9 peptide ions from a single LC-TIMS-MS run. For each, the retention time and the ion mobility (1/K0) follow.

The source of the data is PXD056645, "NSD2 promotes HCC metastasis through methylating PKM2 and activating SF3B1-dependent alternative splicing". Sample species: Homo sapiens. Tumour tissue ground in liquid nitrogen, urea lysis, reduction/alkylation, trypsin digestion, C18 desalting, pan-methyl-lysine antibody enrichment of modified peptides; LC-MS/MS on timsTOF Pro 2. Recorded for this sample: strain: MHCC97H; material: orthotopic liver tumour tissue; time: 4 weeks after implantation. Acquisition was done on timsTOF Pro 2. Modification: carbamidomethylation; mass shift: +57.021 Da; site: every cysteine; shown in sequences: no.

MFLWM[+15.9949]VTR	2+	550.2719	49.4	0.879
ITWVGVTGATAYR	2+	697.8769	40.6	0.976
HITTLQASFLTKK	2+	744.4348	28.1	1.044
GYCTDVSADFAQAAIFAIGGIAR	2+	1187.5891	58.9	1.315
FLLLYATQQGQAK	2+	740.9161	44.0	1.036
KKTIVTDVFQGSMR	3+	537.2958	28.2	0.812
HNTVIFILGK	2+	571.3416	38.5	0.887
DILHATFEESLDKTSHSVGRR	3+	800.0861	34.2	1.023
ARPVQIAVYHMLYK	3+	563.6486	36.0	0.860